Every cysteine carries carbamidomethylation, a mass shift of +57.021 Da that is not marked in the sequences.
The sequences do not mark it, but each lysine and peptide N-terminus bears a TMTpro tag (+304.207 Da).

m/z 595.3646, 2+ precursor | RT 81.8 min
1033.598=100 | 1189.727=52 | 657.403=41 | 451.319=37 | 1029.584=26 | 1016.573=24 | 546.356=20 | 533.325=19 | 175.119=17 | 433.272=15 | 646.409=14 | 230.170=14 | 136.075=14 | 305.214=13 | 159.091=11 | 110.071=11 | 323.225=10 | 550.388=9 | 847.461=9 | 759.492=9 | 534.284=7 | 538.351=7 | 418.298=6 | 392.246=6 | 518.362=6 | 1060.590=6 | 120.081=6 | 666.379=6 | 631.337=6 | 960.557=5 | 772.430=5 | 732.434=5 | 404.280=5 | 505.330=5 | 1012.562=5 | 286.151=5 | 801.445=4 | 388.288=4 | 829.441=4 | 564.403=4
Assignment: LDLLQQR
Reliability: very strong
Mods: only the fixed ones
Elemental formula: C46[13C]7H93N13[15N]2O15
Calculated mass: 1188.7151 Da
Precursor error: -0.4 ppm
Bonds covered: 5 of 6
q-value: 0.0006
Order not shown by the fragments: none
Identified fragments: 175.119 (y1), 286.151 (y2-17), 305.214 (intact tag), 418.298 (b1), 505.330 (a2), 533.325 (b2), 646.409 (b3), 657.403 (y5), 759.492 (b4), 772.430 (y6), 1189.727 (p)

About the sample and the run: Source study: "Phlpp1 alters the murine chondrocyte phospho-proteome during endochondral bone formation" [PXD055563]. organism=Mus musculus. Recorded for this sample: material: chondrocytes; extract: total protein (unenriched); fraction: 12. For digestion, trypsin was used. Run on Orbitrap Fusion Lumos.